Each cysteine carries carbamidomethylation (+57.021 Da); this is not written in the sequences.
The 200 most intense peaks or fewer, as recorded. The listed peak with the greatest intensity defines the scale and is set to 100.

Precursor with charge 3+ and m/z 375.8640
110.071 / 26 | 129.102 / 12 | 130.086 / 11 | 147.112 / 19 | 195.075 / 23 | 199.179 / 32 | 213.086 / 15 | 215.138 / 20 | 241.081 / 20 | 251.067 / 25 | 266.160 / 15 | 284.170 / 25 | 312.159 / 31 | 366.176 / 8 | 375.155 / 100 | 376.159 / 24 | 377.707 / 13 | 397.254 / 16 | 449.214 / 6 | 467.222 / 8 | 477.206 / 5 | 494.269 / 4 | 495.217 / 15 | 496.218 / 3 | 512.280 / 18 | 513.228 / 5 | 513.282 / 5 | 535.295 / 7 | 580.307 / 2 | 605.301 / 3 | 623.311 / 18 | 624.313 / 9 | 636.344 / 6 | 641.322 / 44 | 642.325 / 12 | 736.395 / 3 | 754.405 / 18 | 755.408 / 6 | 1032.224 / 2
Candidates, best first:
1. EEIIEDLHK (99%)
Calculated mass: 1124.5714 Da; Precursor error: -1.0 ppm; Share of listed intensity explained: 55%; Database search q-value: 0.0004; Taxon: Mycolicibacterium smegmatis; Precursor neutral mass: 1124.570 Da; Order taken from the database: E1-I3
Matched peaks: [(147.112, "y1 +K"), (284.170, "y2 +H"), (397.254, "y3 +L"), (512.280, "y4 +D"), (641.322, "y5 +E"), (754.405, "y6 +I"), (377.707, "y6++"), (129.102, "y1-H2O"), (130.086, "y1-NH3"), (266.160, "y2-H2O"), (494.269, "y4-H2O"), (623.311, "y5-H2O"), (312.159, "y5-H2O++"), (736.395, "y6-H2O"), (241.081, "b2-H2O"), (366.176, "int DLH"), (495.217, "int EDLH"), (110.071, "Imm-H"), (496.218, "int EDLH M+1"), (513.282, "y4 M+1"), (624.313, "y5-H2O M+1"), (642.325, "y5 M+1"), (755.408, "y6 M+1")]

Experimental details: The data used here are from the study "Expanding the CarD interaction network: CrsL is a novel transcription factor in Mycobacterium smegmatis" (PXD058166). Material from Mycolicibacterium smegmatis was analysed. Experimental condition: material: cells; genotype: ApeB-FLAG; treatment: anhydrotetracycline induction; dose: 10 ng/mL anhydrotetracycline; time: stationary phase (24 h); medium: Middlebrook 7H9 with 0.2% glycerol and 0.05% Tween 80; extract: anti-FLAG immunoprecipitation eluate. Digestion: trypsin. Setup: Orbitrap Fusion Lumos, HCD.